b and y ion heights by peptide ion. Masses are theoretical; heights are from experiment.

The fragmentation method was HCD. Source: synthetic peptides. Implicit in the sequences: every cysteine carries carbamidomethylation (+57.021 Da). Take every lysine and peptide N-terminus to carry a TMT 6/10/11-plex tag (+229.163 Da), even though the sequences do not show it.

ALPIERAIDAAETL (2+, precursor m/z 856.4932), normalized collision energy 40
<pre>
132.1019 ... 7% y1
233.1496 ... 13% y2
301.2073 ... 100% b1
414.2914 ... 58% b2
480.2614 ... 2% y9++
490.8082 ... 5% b7++
511.3441 ... 5% b3
547.3502 ... 4% b8++
604.8636 ... 62% b9++
624.4282 ... 22% b4
640.3822 ... 9% b10++
675.9008 ... 7% b11++
740.4221 ... 11% b12++
753.4708 ... 10% b5
790.9459 ... 2% b13++
959.5156 ... 5% y9
1088.5582 ... 2% y10
1208.7201 ... 7% b9
1279.7572 ... 2% b10
1298.6951 ... 18% y12
1411.7792 ... 5% y13
1479.8369 ... 1% b12
</pre>

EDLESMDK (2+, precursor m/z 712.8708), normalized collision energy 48
<pre>
359.2128 ... 32% b1
376.2757 ... 39% y1
474.2397 ... 100% b2
491.3027 ... 6% y2
587.3238 ... 12% b3
622.3431 ... 3% y3
709.3752 ... 4% y4
716.3664 ... 14% b4
803.3984 ... 5% b5
838.4178 ... 1% y5
951.5018 ... 1% y6
1049.4658 ... 2% b7
</pre>

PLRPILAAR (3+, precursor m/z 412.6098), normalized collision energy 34
<pre>
175.1190 ... 67% y1
246.1561 ... 7% y2
298.7077 ... 100% b3++
317.1932 ... 35% y3
320.7107 ... 16% y6++
327.2230 ... 5% b1
347.2341 ... 2% b4++
398.7612 ... 5% y7++
403.7761 ... 16% b5++
430.2773 ... 84% y4
440.3070 ... 44% b2
455.3033 ... 7% y8++
460.3181 ... 28% b6++
495.8367 ... 60% b7++
531.3553 ... 47% b8++
543.3613 ... 19% y5
596.4081 ... 2% b3
640.4141 ... 86% y6
</pre>

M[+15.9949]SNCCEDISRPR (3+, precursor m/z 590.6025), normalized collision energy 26
<pre>
175.1190 ... 8% y1
258.1561 ... 3% y4++
272.1717 ... 15% y2
314.6981 ... 100% y5++
372.2116 ... 25% y6++
377.2056 ... 4% b1
515.3049 ... 6% y4
578.2806 ... 9% b3
653.7850 ... 8% y10++
697.3010 ... 15% y11++
738.3112 ... 10% b4
743.4158 ... 4% y6
749.8179 ... 27% b10++
798.3443 ... 8% b11++
1027.3844 ... 9% b6
1142.4114 ... 31% b7
</pre>

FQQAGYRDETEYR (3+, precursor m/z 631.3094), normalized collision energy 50
<pre>
175.1190 ... 100% y1
338.1823 ... 79% y2
377.2386 ... 61% b1
467.2249 ... 4% y3
505.2972 ... 60% b2
540.7930 ... 2% b7++
568.2725 ... 14% y4
598.3065 ... 6% b8++
633.3558 ... 34% b3
662.8278 ... 2% b9++
694.3155 ... 2% y11++
697.3151 ... 19% y5
704.3929 ... 11% b4
761.4144 ... 15% b5
812.3421 ... 11% y6
924.4777 ... 3% b6
</pre>

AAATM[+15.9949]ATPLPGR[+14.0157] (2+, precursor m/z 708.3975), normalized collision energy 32
<pre>
189.1346 ... 48% y1
301.2073 ... 74% b1
343.2088 ... 40% y3
372.2444 ... 71% b2
443.2816 ... 58% b3
544.3292 ... 37% b4
553.3456 ... 66% y5
654.3933 ... 100% y6
691.3646 ... 13% b5
725.4304 ... 26% y7
762.4017 ... 14% b6
863.4494 ... 47% b7
872.4658 ... 8% y8
973.5135 ... 16% y9
1044.5507 ... 17% y10
1073.5863 ... 39% b9
1115.5878 ... 20% y11
1227.6605 ... 10% b11
</pre>